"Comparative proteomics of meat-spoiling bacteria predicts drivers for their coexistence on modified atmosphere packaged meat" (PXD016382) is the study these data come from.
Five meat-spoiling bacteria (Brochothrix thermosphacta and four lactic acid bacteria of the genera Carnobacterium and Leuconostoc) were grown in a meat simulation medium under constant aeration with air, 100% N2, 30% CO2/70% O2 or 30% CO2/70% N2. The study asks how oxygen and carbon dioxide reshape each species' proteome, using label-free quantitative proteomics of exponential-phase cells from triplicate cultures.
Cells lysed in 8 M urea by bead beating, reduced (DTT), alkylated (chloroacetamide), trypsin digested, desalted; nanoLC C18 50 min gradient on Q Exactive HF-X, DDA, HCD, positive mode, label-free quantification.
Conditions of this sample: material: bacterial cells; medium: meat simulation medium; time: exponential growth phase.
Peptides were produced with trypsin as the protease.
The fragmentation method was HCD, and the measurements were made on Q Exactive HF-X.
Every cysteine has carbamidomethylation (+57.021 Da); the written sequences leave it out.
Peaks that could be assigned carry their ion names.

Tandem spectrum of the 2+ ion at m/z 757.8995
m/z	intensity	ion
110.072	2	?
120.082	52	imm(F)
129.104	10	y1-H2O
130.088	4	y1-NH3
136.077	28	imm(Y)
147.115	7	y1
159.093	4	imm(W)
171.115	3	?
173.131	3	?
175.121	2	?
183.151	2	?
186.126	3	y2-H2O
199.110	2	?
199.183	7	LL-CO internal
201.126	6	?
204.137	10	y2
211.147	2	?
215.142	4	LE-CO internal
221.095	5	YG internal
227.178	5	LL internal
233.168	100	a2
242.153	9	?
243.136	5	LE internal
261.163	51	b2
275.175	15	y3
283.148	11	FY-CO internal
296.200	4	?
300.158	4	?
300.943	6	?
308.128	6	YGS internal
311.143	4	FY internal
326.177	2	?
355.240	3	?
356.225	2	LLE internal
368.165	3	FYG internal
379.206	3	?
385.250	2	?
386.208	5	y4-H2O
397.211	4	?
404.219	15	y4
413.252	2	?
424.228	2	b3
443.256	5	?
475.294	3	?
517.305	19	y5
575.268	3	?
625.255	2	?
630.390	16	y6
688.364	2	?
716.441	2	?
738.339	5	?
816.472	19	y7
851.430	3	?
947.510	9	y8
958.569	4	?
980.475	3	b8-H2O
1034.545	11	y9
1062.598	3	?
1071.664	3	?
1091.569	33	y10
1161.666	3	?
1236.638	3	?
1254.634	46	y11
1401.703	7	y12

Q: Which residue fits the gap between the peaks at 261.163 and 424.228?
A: The difference is 163.065, which corresponds to tyrosine (Y), residue mass 163.063.

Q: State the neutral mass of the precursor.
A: First m/z − 1.00728, then × 2: 1513.784 Da.

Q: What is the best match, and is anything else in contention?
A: IFYGSMWLLEAGK, 99%

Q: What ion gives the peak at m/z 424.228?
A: For m/z 424.228, the assignment is b3: the first 3 residues (IFY), charge 1+.

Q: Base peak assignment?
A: The ion a2 accounts for m/z 233.168: the first 2 residues (IF), charge 1+, minus CO.

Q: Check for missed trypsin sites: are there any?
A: No, none.